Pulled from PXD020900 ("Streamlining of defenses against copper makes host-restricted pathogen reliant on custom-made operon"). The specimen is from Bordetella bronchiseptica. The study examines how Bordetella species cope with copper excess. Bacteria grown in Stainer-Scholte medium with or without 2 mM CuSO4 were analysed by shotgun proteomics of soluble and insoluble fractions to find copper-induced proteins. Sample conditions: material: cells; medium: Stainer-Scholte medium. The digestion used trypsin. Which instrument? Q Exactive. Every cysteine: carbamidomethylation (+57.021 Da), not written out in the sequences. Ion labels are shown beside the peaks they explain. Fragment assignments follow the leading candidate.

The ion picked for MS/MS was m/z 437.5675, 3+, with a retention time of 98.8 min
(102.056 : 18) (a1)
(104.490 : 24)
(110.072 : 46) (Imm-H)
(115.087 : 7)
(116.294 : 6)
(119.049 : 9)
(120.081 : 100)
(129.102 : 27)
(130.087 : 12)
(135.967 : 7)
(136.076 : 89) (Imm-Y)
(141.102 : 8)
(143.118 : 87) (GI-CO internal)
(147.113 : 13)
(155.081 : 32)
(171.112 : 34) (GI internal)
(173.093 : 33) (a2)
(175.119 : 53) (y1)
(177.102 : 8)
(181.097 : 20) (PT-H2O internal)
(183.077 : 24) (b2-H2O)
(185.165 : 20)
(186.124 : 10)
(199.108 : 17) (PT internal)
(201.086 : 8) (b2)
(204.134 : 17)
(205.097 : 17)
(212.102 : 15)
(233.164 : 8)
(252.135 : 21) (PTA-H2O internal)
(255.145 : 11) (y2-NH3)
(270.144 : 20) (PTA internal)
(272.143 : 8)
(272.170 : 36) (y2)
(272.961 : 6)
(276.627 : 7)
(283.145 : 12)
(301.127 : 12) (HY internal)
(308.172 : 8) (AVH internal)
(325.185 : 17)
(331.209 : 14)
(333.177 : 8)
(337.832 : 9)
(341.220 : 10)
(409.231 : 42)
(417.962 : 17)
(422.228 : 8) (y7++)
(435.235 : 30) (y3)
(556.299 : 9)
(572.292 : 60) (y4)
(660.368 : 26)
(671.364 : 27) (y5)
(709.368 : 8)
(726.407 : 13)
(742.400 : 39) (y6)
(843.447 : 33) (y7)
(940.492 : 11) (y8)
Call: EAGIPTAVHYPR
Probability correct: 0.99
Modifications: none
Calculated mass: 1309.6779 Da
Share of listed intensity explained: 58%
Backbone bonds with an ion: 9 of 11
Protein: DegT/DnrJ/EryC1/StrS aminotransferase family protein (L490_5011, A0ABR4RGA7)
Taxon: Bordetella bronchiseptica
Order not shown by the fragments: E1-A2, G3-I4